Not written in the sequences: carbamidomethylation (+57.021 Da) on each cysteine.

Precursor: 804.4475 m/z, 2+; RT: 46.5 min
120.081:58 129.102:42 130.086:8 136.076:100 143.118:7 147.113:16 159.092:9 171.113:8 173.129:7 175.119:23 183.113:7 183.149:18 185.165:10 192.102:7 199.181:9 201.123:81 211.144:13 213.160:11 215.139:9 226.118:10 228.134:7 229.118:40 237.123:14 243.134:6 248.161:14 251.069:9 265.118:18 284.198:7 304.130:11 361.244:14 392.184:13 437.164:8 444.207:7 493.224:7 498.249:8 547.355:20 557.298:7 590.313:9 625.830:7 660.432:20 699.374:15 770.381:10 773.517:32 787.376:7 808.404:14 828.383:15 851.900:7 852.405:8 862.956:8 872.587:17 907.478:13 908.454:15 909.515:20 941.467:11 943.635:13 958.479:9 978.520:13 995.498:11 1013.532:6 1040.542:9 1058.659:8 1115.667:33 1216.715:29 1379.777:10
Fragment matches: 129.10 y1-H2O; 130.09 y1-NH3; 136.08 immonium Y; 143.12 int(AV-CO); 147.11 y1; 171.11 int(AV); 185.17 int(VI-CO); 201.12 a2; 213.16 int(VI); 215.14 int(IT); 229.12 b2; 237.12 int(YT-CO); 248.16 y2; 265.12 int(YT); 284.20 int(AVI); 361.24 y3; 392.18 b3; 493.22 b4; 547.36 y5; 660.43 y6; 773.52 y7; 872.59 y8; 943.64 y9; 1058.66 y10; 1115.67 y11; 1216.72 y12; 1379.78 y13
Possible peptides:
1. DIYTGDAVIISVITK (firm)
Theoretical neutral mass: 1606.8818 Da
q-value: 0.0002
Precursor neutral mass: 1606.880 Da
Residues whose order the peaks leave open: D1-I2, S11-V12

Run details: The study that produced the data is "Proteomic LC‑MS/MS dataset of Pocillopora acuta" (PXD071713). The biological source of the sample is Pocillopora acuta. The digestion used trypsin. Run on Q Exactive HF, fragmented with HCD.